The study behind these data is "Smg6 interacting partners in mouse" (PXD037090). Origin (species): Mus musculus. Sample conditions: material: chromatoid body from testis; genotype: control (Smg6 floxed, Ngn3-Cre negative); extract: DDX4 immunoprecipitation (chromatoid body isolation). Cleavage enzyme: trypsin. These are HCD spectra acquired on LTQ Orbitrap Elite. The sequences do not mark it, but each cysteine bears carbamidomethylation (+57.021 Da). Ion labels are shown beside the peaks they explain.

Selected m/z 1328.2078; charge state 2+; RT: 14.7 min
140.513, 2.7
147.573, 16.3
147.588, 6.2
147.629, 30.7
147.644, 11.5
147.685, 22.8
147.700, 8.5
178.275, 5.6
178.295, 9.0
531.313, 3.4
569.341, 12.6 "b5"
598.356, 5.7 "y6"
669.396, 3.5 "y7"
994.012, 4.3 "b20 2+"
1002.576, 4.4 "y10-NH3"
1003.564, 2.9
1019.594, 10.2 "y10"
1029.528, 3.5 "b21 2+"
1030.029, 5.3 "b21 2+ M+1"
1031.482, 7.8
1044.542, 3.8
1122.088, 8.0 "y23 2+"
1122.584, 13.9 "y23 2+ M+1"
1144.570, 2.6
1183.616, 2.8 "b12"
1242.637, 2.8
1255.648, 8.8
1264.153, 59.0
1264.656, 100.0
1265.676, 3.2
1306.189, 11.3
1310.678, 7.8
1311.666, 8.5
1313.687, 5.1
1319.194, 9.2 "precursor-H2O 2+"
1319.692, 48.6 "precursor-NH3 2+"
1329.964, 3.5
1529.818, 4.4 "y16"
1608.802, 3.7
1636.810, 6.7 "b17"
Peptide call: IVAERPGTNSTGPGPMAPPRAPGPLSK (confidence 90%)
Mods: none
Chemical formula: C115H191N35O35S
Calculated mass: 2654.3963 Da
Precursor error: +1.8 ppm
Cleavages seen: 7 of 26
From protein: Transcription intermediary factor 1-beta (Trim28, Q62318)
Location: 409-435
Organism: Mus musculus
Residues the ladder does not order: I1-E4, P6-T11, P13-A17, P18-R20, P22-K27